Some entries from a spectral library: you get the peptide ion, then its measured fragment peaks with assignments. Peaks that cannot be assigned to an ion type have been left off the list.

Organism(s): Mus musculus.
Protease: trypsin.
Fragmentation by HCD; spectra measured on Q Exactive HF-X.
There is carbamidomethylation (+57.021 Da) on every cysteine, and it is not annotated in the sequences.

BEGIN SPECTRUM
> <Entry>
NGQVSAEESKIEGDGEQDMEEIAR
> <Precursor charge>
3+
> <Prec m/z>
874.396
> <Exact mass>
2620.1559
          MZ        Abund          ion
--------------------------------------
     101.072        0.449   immonium Q
     172.072        0.193           b2
     175.119        0.141           y1
     186.088        0.107  internal GQ
     216.136        0.074  internal SK
     246.156        0.095           y2
     282.120        0.082       b3-H2O
     283.103        0.362       b3-NH3
     300.131        0.896           b3
     359.241        0.072           y3
     371.204        0.050           a4
     382.174        0.067       b4-NH3
     399.199        0.239           b4
     487.222        0.063     y8-H2O++
     488.282        0.094           y4
     617.329        0.115           y5
     748.363        0.198           y6
     860.403        0.052        y15++
     863.393        0.214           y7
     903.909        0.093        y16++
     904.404        0.140   y16++ iso1
     968.434        0.080        y17++
     991.447        0.153           y8
    1023.953        0.055    y18-H2O++
    1032.950        0.119        y18++
    1033.457        0.172   y18++ iso1
    1068.477        0.143        y19++
    1068.979        0.297   y19++ iso1
    1102.979        0.094    y20-H2O++
    1103.496        0.112    y20-NH3++
    1111.999        0.506        y20++
    1112.493        1.000   y20++ iso1
    1153.012        0.078    y21-NH3++
    1161.539        0.291        y21++
    1177.516        0.176          y10
    1292.552        0.053          y11
    1349.569        0.174          y12
    1478.599        0.146          y13
    1591.683        0.065          y14
    1592.680        0.079     y14 iso1
END SPECTRUM
Conf.: very high